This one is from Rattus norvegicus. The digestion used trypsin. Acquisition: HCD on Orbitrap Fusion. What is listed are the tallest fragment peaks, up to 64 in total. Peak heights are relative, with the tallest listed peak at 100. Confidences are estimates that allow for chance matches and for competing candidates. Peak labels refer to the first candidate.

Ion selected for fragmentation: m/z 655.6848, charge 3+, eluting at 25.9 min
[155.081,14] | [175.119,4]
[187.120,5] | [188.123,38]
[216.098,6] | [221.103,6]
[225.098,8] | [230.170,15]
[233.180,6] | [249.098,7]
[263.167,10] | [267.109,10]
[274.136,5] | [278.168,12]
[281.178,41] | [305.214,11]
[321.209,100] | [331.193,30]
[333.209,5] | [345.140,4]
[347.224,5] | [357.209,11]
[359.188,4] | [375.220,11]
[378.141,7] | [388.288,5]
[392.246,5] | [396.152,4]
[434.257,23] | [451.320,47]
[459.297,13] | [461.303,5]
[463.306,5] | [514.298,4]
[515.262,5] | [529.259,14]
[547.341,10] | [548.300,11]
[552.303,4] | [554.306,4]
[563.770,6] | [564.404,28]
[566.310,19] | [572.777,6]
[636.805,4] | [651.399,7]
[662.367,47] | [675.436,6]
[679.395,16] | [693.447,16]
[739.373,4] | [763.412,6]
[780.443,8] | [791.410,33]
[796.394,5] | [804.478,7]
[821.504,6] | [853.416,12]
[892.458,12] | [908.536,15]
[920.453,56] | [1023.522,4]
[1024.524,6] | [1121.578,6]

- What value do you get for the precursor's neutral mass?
  A neutral mass of 1964.033 Da follows from (m/z − 1.00728) × 3.

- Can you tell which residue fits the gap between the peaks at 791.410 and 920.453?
  The residue matching the gap of 129.043 is glutamate (E), residue mass 129.043.

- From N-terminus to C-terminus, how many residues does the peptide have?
  It has 11 residues.

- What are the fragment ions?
  305.214 tag ion | 345.140 int(SQE) | 347.224 y3^2 | 378.141 int(EEH-H2O) | 396.152 int(EEH) | 434.257 b1 | 451.320 y1 | 514.298 y6-H2O^2 | 529.259 b6^2 | 547.341 b2 | 563.770 b7-H2O^2 | 564.404 y2 | 572.777 b7^2 | 636.805 b8^2 | 662.367 b3 | 675.436 y3-H2O | 693.447 y3 | 763.412 a4 | 791.410 b4 | 804.478 y4-NH3 | 821.504 y4 | 892.458 a5 | 908.536 y5 | 920.453 b5

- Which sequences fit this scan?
  [TMTpro]-ELDEEHSQELK[TMTpro]
Chance of being right: 0.99

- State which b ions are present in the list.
  b1, b2, b3, b4, b5, b6, b7 and b8.

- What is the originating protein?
  STE20-like serine/threonine-protein kinase (Slk, O08815), residues 1134 to 1144.

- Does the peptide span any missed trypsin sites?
  None present.

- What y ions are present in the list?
  y1, y2, y3, y4 and y5.